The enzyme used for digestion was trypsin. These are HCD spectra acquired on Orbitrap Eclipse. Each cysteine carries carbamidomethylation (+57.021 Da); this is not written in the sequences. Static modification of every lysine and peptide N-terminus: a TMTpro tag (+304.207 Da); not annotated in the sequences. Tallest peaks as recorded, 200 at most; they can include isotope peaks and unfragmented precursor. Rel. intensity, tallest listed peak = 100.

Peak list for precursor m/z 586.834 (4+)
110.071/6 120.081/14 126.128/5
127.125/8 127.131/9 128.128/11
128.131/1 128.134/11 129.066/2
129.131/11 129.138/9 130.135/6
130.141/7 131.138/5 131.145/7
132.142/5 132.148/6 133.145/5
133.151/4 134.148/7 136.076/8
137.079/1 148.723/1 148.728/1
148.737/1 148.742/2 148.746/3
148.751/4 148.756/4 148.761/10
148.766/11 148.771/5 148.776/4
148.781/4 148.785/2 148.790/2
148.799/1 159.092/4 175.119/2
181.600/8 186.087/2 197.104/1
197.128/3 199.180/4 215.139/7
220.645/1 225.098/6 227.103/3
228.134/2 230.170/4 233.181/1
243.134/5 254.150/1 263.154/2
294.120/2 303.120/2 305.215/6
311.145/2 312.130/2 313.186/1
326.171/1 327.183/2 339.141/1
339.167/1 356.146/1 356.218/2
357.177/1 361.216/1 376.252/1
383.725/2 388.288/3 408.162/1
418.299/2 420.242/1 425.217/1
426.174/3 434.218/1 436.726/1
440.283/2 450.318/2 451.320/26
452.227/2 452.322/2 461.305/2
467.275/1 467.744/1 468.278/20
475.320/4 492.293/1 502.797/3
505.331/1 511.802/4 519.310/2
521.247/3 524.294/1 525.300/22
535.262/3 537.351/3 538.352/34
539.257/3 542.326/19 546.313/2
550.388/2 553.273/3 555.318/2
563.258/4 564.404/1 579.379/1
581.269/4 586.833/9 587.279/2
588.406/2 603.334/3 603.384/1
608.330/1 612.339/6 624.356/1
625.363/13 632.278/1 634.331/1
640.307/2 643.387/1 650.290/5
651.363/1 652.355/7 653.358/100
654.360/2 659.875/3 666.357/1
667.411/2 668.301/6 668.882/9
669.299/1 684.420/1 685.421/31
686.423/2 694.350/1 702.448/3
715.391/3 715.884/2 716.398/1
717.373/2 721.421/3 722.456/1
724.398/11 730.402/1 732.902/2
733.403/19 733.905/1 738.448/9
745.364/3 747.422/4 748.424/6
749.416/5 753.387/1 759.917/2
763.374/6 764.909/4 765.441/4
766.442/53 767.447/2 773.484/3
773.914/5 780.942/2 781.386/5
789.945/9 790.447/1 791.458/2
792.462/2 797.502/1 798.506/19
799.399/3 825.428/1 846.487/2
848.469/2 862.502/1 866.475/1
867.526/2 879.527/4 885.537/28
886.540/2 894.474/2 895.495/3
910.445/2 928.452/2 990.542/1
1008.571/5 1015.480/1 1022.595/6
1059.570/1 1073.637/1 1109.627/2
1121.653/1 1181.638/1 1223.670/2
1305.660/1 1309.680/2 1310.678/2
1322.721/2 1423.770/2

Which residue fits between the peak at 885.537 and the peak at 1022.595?
Gap 137.058: histidine (H), residue mass 137.059.

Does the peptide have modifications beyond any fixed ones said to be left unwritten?
No, nothing to report.

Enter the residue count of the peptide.
Length: 15 residues.

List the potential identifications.
YGQLIEINSHSLFSK
Chance of being right: 99%

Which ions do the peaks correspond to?
110.071 imm(H) | 120.081 imm(F) | 126.128 reporter ion | 127.125 reporter ion | 127.131 reporter ion | 128.128 reporter ion | 128.131 reporter ion | 128.134 reporter ion | 129.131 reporter ion | 129.138 reporter ion | 130.135 reporter ion | 130.141 reporter ion | 131.138 reporter ion | 131.145 reporter ion | 132.142 reporter ion | 132.148 reporter ion | 133.145 reporter ion | 133.151 reporter ion | 134.148 reporter ion | 136.076 imm(Y) | 137.079 imm(Y) isotope | 186.087 int. GQ | 197.104 int. SH-CO | 215.139 int. IE-CO | 225.098 int. SH | 228.134 int. IN | 243.134 int. IE | 294.120 int. SHS-H2O | 305.215 intact tag | 312.130 int. SHS | 339.141 int. NSH | 339.167 int. EIN-H2O | 356.218 int. LIE | 357.177 int. EIN | 425.217 int. SHSL | 426.174 int. NSHS | 440.283 a1 | 451.320 y1 | 452.227 int. INSH | 452.322 y1 isotope | 468.278 b1 | 502.797 y6-H2O++ | 511.802 y6++ | 525.300 b2 | 538.352 y2 | 546.313 y7-H2O++ | 555.318 y7++ | 586.833 precursor++++ | 603.334 y8-H2O++ | 612.339 y8++ | 625.363 a3 | 653.358 b3 | 654.360 b3 isotope | 659.875 y9-H2O++ | 667.411 y3-H2O | 668.882 y9++ | 685.421 y3 | 686.423 y3 isotope | 724.398 y10-H2O++ | 730.402 b10++ | 733.403 y10++ | 733.905 y10++ isotope | 738.448 a4 | 749.416 b4-NH3 | 764.909 b11-H2O++ | 766.442 b4 | 767.447 b4 isotope | 773.914 b11++ | 780.942 y11-H2O++ | 789.945 y11++ | 790.447 y11++ isotope | 798.506 y4 | 846.487 y12++ | 862.502 b5-NH3 | 867.526 y5-H2O | 879.527 b5 | 885.537 y5 | 886.540 y5 isotope | 1008.571 b6 | 1022.595 y6 | 1109.627 y7 | 1121.653 b7 | 1223.670 y8 | 1322.721 b9

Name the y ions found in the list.
y1, y2, y3, y4, y5, y6, y7, y8, y9, y10, y11 and y12.

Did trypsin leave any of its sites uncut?
None.